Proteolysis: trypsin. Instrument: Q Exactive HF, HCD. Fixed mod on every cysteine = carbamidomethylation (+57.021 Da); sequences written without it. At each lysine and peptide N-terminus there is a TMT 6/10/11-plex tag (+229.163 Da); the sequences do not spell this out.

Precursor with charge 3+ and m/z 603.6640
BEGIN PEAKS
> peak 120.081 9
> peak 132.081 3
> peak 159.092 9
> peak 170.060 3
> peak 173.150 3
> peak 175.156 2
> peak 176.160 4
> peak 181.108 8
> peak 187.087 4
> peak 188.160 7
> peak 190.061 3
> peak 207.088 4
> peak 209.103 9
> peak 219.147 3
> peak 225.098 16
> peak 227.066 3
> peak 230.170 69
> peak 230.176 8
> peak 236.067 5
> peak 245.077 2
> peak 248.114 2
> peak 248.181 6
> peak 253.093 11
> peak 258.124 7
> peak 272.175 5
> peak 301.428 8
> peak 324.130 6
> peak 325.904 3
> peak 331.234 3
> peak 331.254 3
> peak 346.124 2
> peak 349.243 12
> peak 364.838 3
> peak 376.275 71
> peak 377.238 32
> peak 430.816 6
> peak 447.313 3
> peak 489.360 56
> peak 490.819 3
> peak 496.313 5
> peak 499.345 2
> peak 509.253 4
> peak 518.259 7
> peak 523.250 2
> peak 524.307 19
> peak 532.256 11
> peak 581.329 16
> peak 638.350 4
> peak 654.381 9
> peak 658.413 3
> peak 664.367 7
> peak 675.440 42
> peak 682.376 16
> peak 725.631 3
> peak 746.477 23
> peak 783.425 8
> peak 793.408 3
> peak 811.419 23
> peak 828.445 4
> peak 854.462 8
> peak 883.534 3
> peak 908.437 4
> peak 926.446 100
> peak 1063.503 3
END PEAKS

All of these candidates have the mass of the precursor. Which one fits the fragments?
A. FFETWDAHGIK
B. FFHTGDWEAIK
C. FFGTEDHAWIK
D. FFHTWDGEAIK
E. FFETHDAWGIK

C
b and y ions that find a matching peak: 4 for A, 4 for B, 13 for C, 6 for D and 4 for E.

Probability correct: 99%
Peak identities:
y1	376.275
y2	489.360
y3	675.440
y4	746.477
y5	883.534
b1	377.238
b2	524.307
b3	581.329
b4	682.376
b5	811.419
b6	926.446
b7	1063.503
b7++	532.256
y3-NH3	658.413
b4-H2O	664.367
b5-H2O	793.408
b6-H2O	908.437
b7-H2O++	523.250
a1	349.243
a2	496.313
a4	654.381
a5	783.425
int. HA-CO	181.108
int. HA	209.103
int. DH-CO	225.098
int. ED-H2O	227.066
int. ED	245.077
int. DH	253.093
int. AW	258.124
int. DHA	324.130
int. TED	346.124
imm. F	120.081
imm. W	159.092
whole tag	230.170